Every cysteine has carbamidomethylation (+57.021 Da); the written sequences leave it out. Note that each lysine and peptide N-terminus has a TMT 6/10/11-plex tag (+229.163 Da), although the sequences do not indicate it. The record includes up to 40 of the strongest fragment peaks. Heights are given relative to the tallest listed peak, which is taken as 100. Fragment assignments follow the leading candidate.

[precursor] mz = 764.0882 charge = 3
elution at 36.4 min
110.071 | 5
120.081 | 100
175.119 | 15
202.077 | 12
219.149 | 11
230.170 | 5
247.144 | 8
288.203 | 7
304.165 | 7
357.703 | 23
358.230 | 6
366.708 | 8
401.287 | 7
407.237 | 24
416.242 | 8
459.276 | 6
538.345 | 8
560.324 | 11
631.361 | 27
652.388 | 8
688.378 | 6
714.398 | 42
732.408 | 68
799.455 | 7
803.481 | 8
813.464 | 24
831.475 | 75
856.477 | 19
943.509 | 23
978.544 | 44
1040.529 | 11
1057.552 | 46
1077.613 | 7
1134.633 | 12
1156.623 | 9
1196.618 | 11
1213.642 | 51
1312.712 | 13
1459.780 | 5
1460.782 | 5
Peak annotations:
| m/z | ion |
|---|---|
| 120.081 | imm(F) |
| 831.475 | b6 |
| 732.408 | b5 |
| 1213.642 | y11 |
| 1057.552 | y9 |
| 978.544 | b7 |
| 714.398 | b5-H2O |
| 631.361 | b4 |
| 813.464 | b6-H2O |
| 943.509 | y8 |
| 856.477 | y7 |
| 175.119 | y1 |
| 1312.712 | y12 |
| 1134.633 | b9 |
| 560.324 | b3 |
| 219.149 | int(VF-CO) |
| 1040.529 | y9-NH3 |
| 1196.618 | y11-NH3 |
| 1156.623 | y10 |
| 538.345 | y4 |
| 652.388 | y5 |
| 247.144 | int(VF) |
| 803.481 | a6 |
| 288.203 | y2 |
| 401.287 | y3 |
| 1077.613 | b8 |
| 304.165 | int(FVG) |
| 799.455 | y6 |
| 459.276 | b2 |
| 358.230 | b1 |
| 1460.782 | y13 M+1 |
| 230.170 | whole tag |
| 1459.780 | y13 |
| 110.071 | imm(H) |
Call: QTTATVFVGVNSGFNHLIR, 99%
Error: -0.2 ppm
Bonds covered: 18 of 18
Neutral mass: 2289.243 Da
Order not fixed by the main ion series: none

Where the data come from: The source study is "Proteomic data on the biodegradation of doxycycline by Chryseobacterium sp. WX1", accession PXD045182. This sample is of Chryseobacterium sp. P567 origin. Conditions of this sample: strain: WX1; material: cells; time: 24 h; medium: doxycycline degradation medium. Enzymatic digestion was performed using trypsin. Instrument: Orbitrap Exploris 480; fragmentation: HCD.